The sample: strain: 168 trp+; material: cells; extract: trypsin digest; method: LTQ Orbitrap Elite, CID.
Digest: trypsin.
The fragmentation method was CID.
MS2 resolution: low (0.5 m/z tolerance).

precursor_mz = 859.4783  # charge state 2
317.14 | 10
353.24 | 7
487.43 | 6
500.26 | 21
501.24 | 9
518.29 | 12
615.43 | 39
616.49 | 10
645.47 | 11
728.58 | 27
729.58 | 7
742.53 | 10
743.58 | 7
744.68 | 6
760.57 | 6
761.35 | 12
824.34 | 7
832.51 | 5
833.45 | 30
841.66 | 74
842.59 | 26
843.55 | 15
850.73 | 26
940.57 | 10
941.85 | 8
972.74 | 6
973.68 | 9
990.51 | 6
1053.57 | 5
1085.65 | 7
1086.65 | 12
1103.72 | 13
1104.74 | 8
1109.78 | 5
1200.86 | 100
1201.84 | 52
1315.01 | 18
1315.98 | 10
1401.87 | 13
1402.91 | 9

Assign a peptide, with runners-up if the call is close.
TNTSNPYVLIGAGLVAK - confident

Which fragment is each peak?
317.14 b3 | 487.43 y5 | 500.26 b5-H2O | 518.29 b5 | 615.43 y7 | 616.49 y7 isotope | 728.58 y8 | 729.58 y8 isotope | 760.57 b7-H2O | 761.35 b7-NH3 | 841.66 y9 | 842.59 y9 isotope | 850.73 p-H2O++ | 940.57 y10 | 972.74 b9-H2O | 990.51 b9 | 1085.65 b10-H2O | 1086.65 b10-NH3 | 1103.72 y11 | 1104.74 y11 isotope | 1200.86 y12 | 1201.84 y12 isotope | 1315.01 y13 | 1315.98 y13 isotope | 1401.87 y14 | 1402.91 y14 isotope

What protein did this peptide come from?
Aconitate hydratase A (citB, P09339), residues 451 to 467.